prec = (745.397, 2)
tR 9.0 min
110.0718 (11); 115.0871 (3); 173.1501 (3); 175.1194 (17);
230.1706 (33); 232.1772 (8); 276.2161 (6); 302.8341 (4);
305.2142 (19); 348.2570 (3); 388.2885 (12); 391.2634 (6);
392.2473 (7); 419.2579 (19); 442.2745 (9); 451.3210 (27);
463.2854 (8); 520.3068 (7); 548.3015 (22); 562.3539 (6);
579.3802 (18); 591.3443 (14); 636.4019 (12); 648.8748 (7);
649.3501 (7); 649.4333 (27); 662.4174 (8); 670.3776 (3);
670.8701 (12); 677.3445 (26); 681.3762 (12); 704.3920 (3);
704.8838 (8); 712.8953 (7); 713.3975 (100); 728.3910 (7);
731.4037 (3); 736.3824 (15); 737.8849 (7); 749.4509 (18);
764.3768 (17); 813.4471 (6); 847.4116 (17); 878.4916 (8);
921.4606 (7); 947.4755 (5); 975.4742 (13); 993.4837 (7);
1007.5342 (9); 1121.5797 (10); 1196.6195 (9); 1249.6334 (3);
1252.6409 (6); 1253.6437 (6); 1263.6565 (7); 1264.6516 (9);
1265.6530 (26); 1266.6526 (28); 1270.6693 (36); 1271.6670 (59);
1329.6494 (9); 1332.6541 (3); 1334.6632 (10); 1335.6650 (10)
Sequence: (tmtpro)-NEESM(ox)QK(tmtpro)
ID confidence: 0.99
Monoisotopic mass: 1488.7739 Da
Explained intensity: 43%
Bonds covered: 6 of 6
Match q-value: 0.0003
From protein: Cytochrome P450 7B1 (Cyp7b1, Q60991)
Marked peaks: y1 at 451.3210; y2 at 579.3802; y4 at 813.4471; b1 at 419.2579; b2 at 548.3015; b3 at 677.3445; b4 at 764.3768; y2-NH3 at 562.3539; y3-CH4SO at 662.4174; y4-CH4SO at 749.4509; y5-CH4SO at 878.4916; y6-CH4SO at 1007.5342; b5-CH4SO at 847.4116; b6-CH4SO at 975.4742; a1 at 391.2634; a2 at 520.3068; a3 at 649.3501; a4 at 736.3824; parent-CH4SO²⁺ at 713.3975; intact tag at 305.2142

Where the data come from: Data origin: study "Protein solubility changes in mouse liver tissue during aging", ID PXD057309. Sampled organism(s): Mus musculus. Conditions of this sample: run type: fraction series; material: liver; fraction: 22. Proteins were subjected to digestion with trypsin. Mass spectrometer: Orbitrap Exploris 480. Fragmentation method: HCD.